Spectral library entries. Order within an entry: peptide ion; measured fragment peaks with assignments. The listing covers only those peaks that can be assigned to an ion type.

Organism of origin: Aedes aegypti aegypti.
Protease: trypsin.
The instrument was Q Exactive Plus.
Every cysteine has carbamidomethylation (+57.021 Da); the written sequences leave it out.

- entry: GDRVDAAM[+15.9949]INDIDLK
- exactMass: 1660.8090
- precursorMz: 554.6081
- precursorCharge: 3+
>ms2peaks
129.102[55] y1-H2O,
130.086[20] y1-NH3,
147.113[45] y1,
260.196[53] y2,
343.162[16] b7^2,
375.222[18] y3,
488.305[13] y4,
543.250[33] b5,
603.339[13] y5,
614.288[41] b6,
657.333[18] a7,
685.325[100] b7,
717.377[42] y6,
768.362[12] b8-CH4SO,
830.460[24] y7,
832.356[42] b8
END
Assignment confidence: very strong

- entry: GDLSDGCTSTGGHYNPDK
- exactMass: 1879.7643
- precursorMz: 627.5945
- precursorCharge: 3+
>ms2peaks
110.072[50] immonium H,
129.102[43] y1-H2O,
130.086[20] y1-NH3,
133.043[20] immonium C(cam),
136.076[25] immonium Y,
145.061[21] a2,
147.113[44] y1,
173.056[34] b2,
173.128[9] int(LS-CO),
201.124[34] int(LS),
203.066[7] int(SD),
218.058[7] int(GC),
242.076[9] int(SDG-H2O),
258.145[9] a3,
260.088[9] int(SDG),
262.140[10] y2,
286.140[27] b3,
333.084[16] int(DGC),
341.181[7] y3-H2O,
355.161[7] b4-H2O,
359.192[100] y3,
373.171[15] b4,
473.232[31] y4,
494.723[7] y9^2,
538.245[6] y10^2,
579.759[8] y11-H2O^2,
588.767[23] y11^2,
636.298[20] y5,
668.780[7] y12^2,
697.296[43] y13^2,
745.804[6] y14-H2O^2,
754.810[31] y14^2,
773.354[9] y6,
798.323[44] y15^2,
887.397[50] y8,
988.444[42] y9,
1075.476[53] y10,
1176.537[36] y11
END
Assignment confidence: very strong

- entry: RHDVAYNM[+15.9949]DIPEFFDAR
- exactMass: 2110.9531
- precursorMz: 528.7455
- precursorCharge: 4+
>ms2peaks
110.072[4] immonium H,
112.087[5] immonium R-NH3,
120.081[27] immonium F,
136.076[24] immonium Y,
175.119[14] y1,
199.107[19] int(PE-CO),
205.100[9] b3^2,
227.102[25] int(PE),
229.129[5] y2-NH3,
246.156[73] y2,
254.634[9] b4^2,
262.085[5] int(NM[+15.9949]),
263.069[12] int(M[+15.9949]D),
278.114[6] int(YN),
290.153[9] b5^2,
294.166[6] b2,
335.151[12] b8^3,
352.161[11] int(HDV),
361.183[7] y3,
371.683[8] b6^2,
374.169[7] int(PEF),
377.113[21] int(NM[+15.9949]D),
409.193[24] b3,
428.706[46] b7^2,
441.210[18] y7^2,
502.223[17] b8^2,
508.259[36] b4,
540.173[6] int(YNM[+15.9949]D),
551.224[8] b9-NH3^2,
551.303[4] a5,
559.738[34] b9^2,
579.299[46] b5,
636.265[6] int(PEFFD),
655.318[36] y5,
714.368[10] a6,
742.360[31] b6,
766.351[6] y6-H2O,
784.360[18] y6,
856.404[20] b7,
881.413[100] y7,
1054.472[7] b9-CH4SO,
1118.465[9] b9
END
Assignment confidence: very strong

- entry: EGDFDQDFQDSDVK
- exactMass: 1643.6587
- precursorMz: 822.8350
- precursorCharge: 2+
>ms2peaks
101.072[5] immonium Q,
120.081[100] immonium F,
129.102[24] y1-H2O,
130.086[9] y1-NH3,
147.113[22] y1,
169.061[9] b2-H2O,
228.170[5] y2-H2O,
235.107[16] int(DF-CO),
244.093[10] int(DQ),
246.181[31] y2,
263.103[20] int(DF),
284.087[32] b3-H2O,
302.097[27] b3,
359.119[8] int(DQD),
361.208[8] y3,
378.129[6] int(DFD),
391.162[8] int(FDQ),
431.154[11] b4-H2O,
435.148[4] int(GDFD),
446.153[6] int(QDSD),
448.240[27] y4,
506.185[9] int(DFDQ),
546.180[19] b5-H2O,
563.269[31] y5,
564.194[5] b5,
673.314[4] y6-H2O,
674.305[11] y6-NH3,
691.324[19] y6,
789.261[6] b7-H2O,
838.392[37] y7,
953.420[44] y8,
1063.471[7] y9-H2O,
1064.452[27] y9-NH3,
1081.477[23] y9,
1179.475[5] y10-NH3,
1196.504[35] y10,
1343.579[7] y11
END
Assignment confidence: very strong